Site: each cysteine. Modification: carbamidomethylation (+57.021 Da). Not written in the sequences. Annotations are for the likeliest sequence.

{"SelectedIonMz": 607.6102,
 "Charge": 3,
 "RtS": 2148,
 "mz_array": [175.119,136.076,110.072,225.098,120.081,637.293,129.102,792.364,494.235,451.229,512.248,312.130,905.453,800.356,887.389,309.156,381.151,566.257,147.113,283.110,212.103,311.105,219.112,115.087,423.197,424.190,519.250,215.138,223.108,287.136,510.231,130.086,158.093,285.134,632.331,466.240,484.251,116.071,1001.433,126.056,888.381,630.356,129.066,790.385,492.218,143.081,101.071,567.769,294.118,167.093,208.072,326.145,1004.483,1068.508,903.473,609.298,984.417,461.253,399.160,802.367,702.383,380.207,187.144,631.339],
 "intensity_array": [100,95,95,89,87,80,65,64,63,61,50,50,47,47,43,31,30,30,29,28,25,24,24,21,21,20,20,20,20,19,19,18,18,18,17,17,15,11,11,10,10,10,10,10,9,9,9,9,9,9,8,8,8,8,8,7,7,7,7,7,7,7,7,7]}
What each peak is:
ion	m/z
y1	175.119
Imm-Y	136.076
Imm-H	110.072
b2	225.098
Imm-F	120.081
y5	637.293
b5-H2O	494.235
y3	451.229
b5	512.248
b3	312.130
y6	800.356
y7	887.389
internal PPN	309.156
b4-H2O	381.151
y4	566.257
internal PN	212.103
internal PPNN	423.197
y2-NH3	287.136
internal PPNNS	510.231
y1-NH3	158.093
a5	484.251
y8	1001.433
y8-H2O++	492.218
b3-H2O	294.118
internal PNN	326.145
b6	609.298
b4	399.160
Sequence: SHSSLPPNNSYADFER (prob. 0.99)
PTMs: none
Molecular formula: C78H113N23O28
Theoretical neutral mass: 1819.8125 Da
Precursor error: -2.1 ppm
Explained intensity: 64%
Backbone bonds with an ion: 12 of 15
Taxon: Homo sapiens
Precursor neutral mass: 1819.809 Da
Residues the ladder does not order: S1-H2, P7-N8, F14-E15

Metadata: Biological source: Homo sapiens. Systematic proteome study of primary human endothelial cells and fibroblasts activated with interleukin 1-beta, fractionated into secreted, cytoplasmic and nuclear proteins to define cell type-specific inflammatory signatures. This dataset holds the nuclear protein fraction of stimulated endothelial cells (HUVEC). Cells stimulated with IL-1beta, fractionated into secreted, cytoplasmic and nuclear fractions; tryptic digests analysed by data-dependent bottom-up LC-MS/MS on a Q Exactive Orbitrap, label-free quantification with MaxQuant. Sample details: strain: HUVEC (primary human umbilical vein endothelial cells); material: endothelial cells; treatment: interleukin 1-beta; extract: nuclear protein fraction; method: label-free DDA, Q Exactive. Enzyme used for proteolysis: trypsin. Frag. method: HCD.